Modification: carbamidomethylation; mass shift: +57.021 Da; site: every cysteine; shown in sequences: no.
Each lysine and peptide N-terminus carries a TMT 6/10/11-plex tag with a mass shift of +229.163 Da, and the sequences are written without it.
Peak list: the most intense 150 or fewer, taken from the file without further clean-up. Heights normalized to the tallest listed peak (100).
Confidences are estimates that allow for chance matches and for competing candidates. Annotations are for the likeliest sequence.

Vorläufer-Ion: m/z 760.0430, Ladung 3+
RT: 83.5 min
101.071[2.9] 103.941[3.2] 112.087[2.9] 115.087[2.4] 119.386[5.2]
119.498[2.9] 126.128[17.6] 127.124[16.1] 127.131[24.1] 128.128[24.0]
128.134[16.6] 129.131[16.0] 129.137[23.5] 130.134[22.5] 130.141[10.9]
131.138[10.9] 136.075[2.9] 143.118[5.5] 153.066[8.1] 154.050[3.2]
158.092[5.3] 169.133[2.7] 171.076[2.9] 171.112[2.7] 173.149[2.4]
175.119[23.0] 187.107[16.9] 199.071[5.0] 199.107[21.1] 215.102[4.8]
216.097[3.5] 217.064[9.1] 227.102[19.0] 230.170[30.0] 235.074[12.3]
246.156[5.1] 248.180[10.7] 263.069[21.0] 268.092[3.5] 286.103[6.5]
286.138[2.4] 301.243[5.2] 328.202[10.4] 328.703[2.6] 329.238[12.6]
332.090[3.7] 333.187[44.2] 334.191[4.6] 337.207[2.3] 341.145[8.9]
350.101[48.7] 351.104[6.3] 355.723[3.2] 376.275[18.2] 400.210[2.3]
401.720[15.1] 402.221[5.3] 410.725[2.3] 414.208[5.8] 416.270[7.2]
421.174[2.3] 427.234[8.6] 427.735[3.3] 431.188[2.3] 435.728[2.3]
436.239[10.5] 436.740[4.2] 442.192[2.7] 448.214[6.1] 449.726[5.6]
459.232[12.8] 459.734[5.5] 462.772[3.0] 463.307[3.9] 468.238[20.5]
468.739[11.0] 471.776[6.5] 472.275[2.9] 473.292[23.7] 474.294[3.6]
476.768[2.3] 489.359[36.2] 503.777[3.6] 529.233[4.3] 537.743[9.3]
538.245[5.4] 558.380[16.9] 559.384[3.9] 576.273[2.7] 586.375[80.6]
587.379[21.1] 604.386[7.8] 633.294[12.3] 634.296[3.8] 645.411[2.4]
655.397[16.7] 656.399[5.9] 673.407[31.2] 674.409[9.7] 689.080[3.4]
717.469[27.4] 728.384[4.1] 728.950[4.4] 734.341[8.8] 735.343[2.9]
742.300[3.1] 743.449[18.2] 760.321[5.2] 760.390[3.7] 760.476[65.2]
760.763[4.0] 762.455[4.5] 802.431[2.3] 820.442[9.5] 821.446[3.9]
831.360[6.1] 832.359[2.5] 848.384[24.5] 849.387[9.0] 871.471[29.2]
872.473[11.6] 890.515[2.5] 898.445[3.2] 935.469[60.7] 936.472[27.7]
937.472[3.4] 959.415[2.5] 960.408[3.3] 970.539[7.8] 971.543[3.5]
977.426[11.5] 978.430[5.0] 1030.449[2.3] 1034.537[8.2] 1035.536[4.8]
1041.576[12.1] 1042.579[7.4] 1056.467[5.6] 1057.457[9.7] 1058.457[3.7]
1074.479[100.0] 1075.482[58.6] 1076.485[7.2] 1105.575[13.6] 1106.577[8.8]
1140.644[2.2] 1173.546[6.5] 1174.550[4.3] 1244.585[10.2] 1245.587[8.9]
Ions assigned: 175.119 y1 +R | 246.156 y2 +A | 333.187 y3 +S | 448.214 y4 +D | 576.273 y5 +Q | 633.294 y6 +G | 734.341 y7 +T | 848.384 y8 +N | 977.426 y9 +E | 1074.479 y10 +P | 537.743 y10++ | 1173.546 y11 +V | 1244.585 y12 +A | 329.238 b1 +V | 416.270 b2 +S | 473.292 b3 +G | 586.375 b4 +I | 673.407 b5 +S | 820.442 b6 +M(+15.99) | 935.469 b7 +D | 1034.537 b8 +V | 1105.575 b9 +A | 158.092 y1-NH3 | 431.188 y4-NH3 | 216.097 y4-NH3++ | 831.360 y8-NH3 | 959.415 y9-H2O | 960.408 y9-NH3 | 1056.467 y10-H2O | 1057.457 y10-NH3 | 529.233 y10-NH3++ | 655.397 b5-H2O | 802.431 b6-H2O | 871.471 b7-CH4SO | 970.539 b8-CH4SO | 1041.576 b9-CH4SO | 1140.644 b10-CH4SO | 301.243 a1 | 558.380 a4 | 645.411 a5 | 143.118 GI-CO internal | 171.112 GI internal | 187.107 DV-CO internal | 199.107 PE-CO internal | 215.102 DV internal | 217.064 SM(+15.99)-H2O internal | 227.102 PE internal | 235.074 SM(+15.99) internal | 263.069 M(+15.99)D internal | 286.138 DVA internal | 332.090 SM(+15.99)D-H2O internal | 341.145 PEN internal | 350.101 SM(+15.99)D internal | 442.192 PENT internal | 101.071 imm(Q) | 112.087 imm(R-NH3) | 230.170 tag ion | 126.128 reporter | 127.124 reporter | 127.131 reporter | 128.128 reporter | 128.134 reporter | 129.131 reporter | 129.137 reporter | 130.134 reporter | 130.141 reporter | 131.138 reporter | 334.191 y3 isotope | 351.104 SM(+15.99)D internal isotope | 474.294 b3 isotope | 538.245 y10++ isotope | 559.384 a4 isotope | 587.379 b4 isotope | 634.296 y6 isotope | 656.399 b5-H2O isotope | 674.409 b5 isotope | 735.343 y7 isotope | 821.446 b6 isotope | 832.359 y8-NH3 isotope | 849.387 y8 isotope | 872.473 b7-CH4SO isotope | 936.472 b7 isotope | 937.472 b7 2nd isotope | 971.543 b8-CH4SO isotope | 978.430 y9 isotope | 1035.536 b8 isotope | 1042.579 b9-CH4SO isotope | 1058.457 y10-NH3 isotope | 1075.482 y10 isotope | 1076.485 y10 2nd isotope | 1106.577 b9 isotope | 1174.550 y11 isotope | 1245.587 y12 isotope
Call: VSGISM(+15.99)DVAVPENTGQDSAR 99%
Modifications: oxidation on M6
Error: -1.7 ppm
Bond coverage: 19 of 19
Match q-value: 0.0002
Protein match: Basement membrane-specific heparan sulfate proteoglycan core protein (Hspg2, E9PZ16)
Precursor neutral mass: 2277.107 Da

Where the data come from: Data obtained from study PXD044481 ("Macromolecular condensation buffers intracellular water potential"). The sample derives from Mus musculus. Recorded for this sample: material: primary lung fibroblasts; tmt channels: control, hypoosmotic, hyperosmotic, low temperature, high temperature (duplicates) mixed in one run. Digestion enzyme: trypsin. The fragmentation method was HCD, and the measurements were made on Q Exactive.